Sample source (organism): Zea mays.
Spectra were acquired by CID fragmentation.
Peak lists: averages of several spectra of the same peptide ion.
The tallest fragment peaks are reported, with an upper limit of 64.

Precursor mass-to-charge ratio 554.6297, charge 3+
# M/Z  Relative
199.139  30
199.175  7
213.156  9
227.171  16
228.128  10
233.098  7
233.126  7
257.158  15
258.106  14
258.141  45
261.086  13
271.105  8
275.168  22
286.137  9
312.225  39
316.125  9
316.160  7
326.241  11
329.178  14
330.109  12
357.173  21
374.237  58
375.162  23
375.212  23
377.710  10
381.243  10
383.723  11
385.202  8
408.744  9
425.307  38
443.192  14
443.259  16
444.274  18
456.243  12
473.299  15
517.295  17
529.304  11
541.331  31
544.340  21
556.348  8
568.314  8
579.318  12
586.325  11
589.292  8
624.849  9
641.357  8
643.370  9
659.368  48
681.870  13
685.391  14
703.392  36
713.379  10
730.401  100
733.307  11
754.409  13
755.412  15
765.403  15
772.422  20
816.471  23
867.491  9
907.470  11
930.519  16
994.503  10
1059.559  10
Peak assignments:
* 375.212 = y3
* 517.295 = y5
* 703.392 = y7
* 816.471 = y8
* 408.744 = y8(2+)
* 586.325 = y12(2+)
* 733.307 = b7
* 685.391 = y7-H2O
Peptide: FDIDANGILSVAAIDK
Conf.: 90%
Elemental formula: C74H120N18O25 | Calculated mass: 1660.8672 Da | Explained intensity: 13% | Bonds covered: 6 of 15 | Residues the ladder does not order: F1-D4, A5-G7, S10-V11, I14-K16